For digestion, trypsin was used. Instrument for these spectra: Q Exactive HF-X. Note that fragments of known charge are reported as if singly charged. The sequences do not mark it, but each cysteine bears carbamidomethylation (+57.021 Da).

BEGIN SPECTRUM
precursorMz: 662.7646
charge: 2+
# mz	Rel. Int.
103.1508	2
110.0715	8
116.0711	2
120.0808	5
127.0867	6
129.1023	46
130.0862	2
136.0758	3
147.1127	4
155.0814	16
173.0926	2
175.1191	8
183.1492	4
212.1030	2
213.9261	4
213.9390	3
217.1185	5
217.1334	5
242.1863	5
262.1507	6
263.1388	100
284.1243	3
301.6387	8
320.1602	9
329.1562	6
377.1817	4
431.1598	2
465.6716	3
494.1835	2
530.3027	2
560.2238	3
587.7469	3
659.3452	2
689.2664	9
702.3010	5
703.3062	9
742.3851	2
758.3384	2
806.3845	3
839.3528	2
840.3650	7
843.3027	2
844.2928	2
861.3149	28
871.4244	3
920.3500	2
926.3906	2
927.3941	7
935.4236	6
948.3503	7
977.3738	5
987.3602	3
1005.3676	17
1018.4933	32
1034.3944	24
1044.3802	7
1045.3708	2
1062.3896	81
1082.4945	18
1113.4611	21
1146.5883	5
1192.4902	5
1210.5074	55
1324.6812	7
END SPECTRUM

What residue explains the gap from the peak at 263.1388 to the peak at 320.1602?
Peak-to-peak difference 57.0214; matches glycine (G), residue mass 57.0215.

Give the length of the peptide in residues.
It contains 13 residues.

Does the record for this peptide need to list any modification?
None to report.

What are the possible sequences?
* RGDACEGDSGGPF [99%]

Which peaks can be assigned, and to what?
120.0808 = immonium F, 127.0867 = internal GP-CO, 155.0814 = internal GP, 212.1030 = internal GGP, 263.1388 = y2, 320.1602 = y3, 329.1562 = b3, 377.1817 = y4, 431.1598 = b8²⁺, 465.6716 = b9-H2O²⁺, 494.1835 = b10-H2O²⁺, 560.2238 = b5, 689.2664 = b6, 843.3027 = b8-H2O, 844.2928 = b8-NH3, 861.3149 = b8, 920.3500 = a9, 948.3503 = b9, 977.3738 = a10, 987.3602 = b10-H2O, 1005.3676 = b10, 1034.3944 = a11, 1044.3802 = b11-H2O, 1045.3708 = b11-NH3, 1062.3896 = b11